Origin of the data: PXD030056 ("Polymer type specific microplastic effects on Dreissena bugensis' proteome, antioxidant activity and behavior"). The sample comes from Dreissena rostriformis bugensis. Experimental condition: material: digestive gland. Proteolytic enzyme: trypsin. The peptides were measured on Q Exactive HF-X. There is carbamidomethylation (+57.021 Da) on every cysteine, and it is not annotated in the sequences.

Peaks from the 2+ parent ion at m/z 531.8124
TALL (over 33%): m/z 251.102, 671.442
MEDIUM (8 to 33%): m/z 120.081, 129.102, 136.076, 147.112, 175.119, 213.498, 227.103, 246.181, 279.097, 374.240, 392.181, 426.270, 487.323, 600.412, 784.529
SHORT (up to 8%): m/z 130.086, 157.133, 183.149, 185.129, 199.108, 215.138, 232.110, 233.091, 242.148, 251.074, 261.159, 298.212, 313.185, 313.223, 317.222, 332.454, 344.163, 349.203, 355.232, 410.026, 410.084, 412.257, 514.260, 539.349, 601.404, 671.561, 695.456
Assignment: DYLALLGAVK
Assignment confidence: near certain
Elemental formula: C50H83N11O14; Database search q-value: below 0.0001; From protein: Sorting nexin-2 (DPMN_100729, A0A9D4LGF3); Precursor neutral mass: 1061.610 Da
Explained peaks: 251.102: a(2); 671.442: y(7); 279.097: b(2); 600.412: y(6); 374.240: y(4); 136.076: Imm-Y; 784.529: y(8); 487.323: y(5); 129.102: y(1)-H2O; 147.112: y(1); 392.181: b(3); 246.181: y(2); 355.232: int ALLG; 242.148: int LGA; 298.212: int LAL; 317.222: y(3); 185.129: int LA; 130.086: y(1)-NH3; 157.133: int LA-CO